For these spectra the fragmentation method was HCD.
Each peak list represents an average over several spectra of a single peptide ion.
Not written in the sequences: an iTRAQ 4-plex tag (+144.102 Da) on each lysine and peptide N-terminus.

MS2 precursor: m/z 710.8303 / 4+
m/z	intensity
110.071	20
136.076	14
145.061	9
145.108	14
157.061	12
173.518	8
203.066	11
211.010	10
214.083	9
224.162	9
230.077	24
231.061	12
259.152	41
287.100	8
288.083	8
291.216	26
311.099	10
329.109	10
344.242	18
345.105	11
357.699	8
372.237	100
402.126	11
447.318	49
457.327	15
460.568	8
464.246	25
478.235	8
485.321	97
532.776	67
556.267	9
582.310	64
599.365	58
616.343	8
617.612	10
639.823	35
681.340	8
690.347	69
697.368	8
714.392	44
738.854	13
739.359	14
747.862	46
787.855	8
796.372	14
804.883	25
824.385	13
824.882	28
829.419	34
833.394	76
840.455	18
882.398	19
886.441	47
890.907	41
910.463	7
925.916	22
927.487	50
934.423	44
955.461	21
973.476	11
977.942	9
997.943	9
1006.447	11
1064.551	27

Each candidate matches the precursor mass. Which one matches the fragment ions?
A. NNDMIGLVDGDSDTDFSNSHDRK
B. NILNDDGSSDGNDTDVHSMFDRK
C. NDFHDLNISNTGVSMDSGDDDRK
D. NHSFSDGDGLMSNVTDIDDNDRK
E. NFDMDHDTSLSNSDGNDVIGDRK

Which one? B, NILNDDGSSDGNDTDVHSMFDRK. Matching the b and y ions to the spectrum gives 4 for A, 27 for B, 6 for C, 5 for D and 4 for E.

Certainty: 0.99
Peak identities: 110.07 -> imm. H, 145.06 -> internal-GS, 145.11 -> whole tag, 203.07 -> internal-SD, 224.16 -> y2²⁺, 230.08 -> internal-ND, 231.06 -> internal-DD, 259.15 -> b1, 287.10 -> internal-DGN, 288.08 -> internal-DDG, 291.22 -> y1, 344.24 -> a2, 345.11 -> internal-NDD, 372.24 -> b2, 402.13 -> internal-NDDG, 447.32 -> y2, 457.33 -> a3, 460.57 -> y10³⁺, 464.25 -> y6²⁺, 485.32 -> b3, 532.78 -> y7²⁺, 582.31 -> y8²⁺, 599.37 -> b4, 639.82 -> y9²⁺, 681.34 -> y10-H2O²⁺, 690.35 -> y10²⁺, 697.37 -> b5-NH3, 714.39 -> b5, 738.85 -> y11-H2O²⁺, 739.36 -> y11-H2O²⁺+i, 747.86 -> y11²⁺, 796.37 -> y12-NH3²⁺, 804.88 -> y12²⁺, 824.39 -> y13-H2O²⁺, 824.88 -> y13-NH3²⁺, 829.42 -> b6, 833.39 -> y13²⁺, 840.46 -> y5, 882.40 -> y14-NH3²⁺, 886.44 -> b7, 890.91 -> y14²⁺, 910.46 -> y6-NH3, 925.92 -> y15-NH3²⁺, 927.49 -> y6, 934.42 -> y15²⁺, 955.46 -> b8-H2O, 973.48 -> b8, 977.94 -> y16²⁺, 997.94 -> y17-NH3²⁺, 1006.45 -> y17²⁺, 1064.55 -> y7